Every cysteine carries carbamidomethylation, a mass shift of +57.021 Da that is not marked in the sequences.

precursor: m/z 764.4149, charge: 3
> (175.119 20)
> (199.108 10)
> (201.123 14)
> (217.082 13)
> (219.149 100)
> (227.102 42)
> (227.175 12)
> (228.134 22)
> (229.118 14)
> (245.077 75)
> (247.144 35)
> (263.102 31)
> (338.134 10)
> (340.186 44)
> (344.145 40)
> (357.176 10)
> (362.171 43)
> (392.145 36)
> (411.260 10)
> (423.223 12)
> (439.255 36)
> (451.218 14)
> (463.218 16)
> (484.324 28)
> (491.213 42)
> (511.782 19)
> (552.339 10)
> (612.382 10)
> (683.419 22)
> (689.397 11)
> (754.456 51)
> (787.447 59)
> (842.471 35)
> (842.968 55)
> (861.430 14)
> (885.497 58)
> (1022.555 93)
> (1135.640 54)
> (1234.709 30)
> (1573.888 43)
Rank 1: VFDEVQPEIVIHMAAQPIVR [0.99]
PTMs: none | Molecular formula: C104H167N27O29S | Calculated monoisotopic mass: 2290.2144 Da | Share of listed intensity explained: 94% | Protein match: CDP-glucose 4,6-dehydratase (rfbG, C7G9D2) | Residues: 75-94 | Species: Roseburia intestinalis | Residues whose order the peaks leave open: V1-F2, V5-Q6, P7-I9, P17-V19
Interpreted peaks:
- 175.119: y1+
- 484.324: y4+
- 612.382: y5+
- 683.419: y6+
- 754.456: y7+
- 885.497: y8+
- 1022.555: y9+
- 511.782: y9++
- 1135.640: y10+
- 1234.709: y11+
- 1573.888: y14+
- 787.447: y14++
- 247.144: b2+
- 362.171: b3+
- 491.213: b4+
- 842.471: y15-H2O++
- 842.968: y15-NH3++
- 219.149: a2+
- 463.218: a4+
- 199.108: int. PE-CO
- 201.123: int. EV-CO
- 217.082: int. DE-CO
- 227.102: int. PE
- 228.134: int. VQ
- 229.118: int. EV
- 245.077: int. DE
- 263.102: int. FD
- 340.186: int. PEI
- 344.145: int. DEV
- 357.176: int. EVQ
- 392.145: int. FDE
- 439.255: int. PEIV
- 552.339: int. PEIVI
- 689.397: int. PEIVIH

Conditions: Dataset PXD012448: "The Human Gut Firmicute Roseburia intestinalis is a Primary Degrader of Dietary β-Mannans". Sampled organism(s): Roseburia intestinalis L1-82. Conditions of this sample: strain: L1-82; genome: PRJNA30005; medium: YCFA with 0.5% glucose; time: mid-exponential phase. Proteolytic enzyme: trypsin. Data were collected with HCD fragmentation on Q Exactive.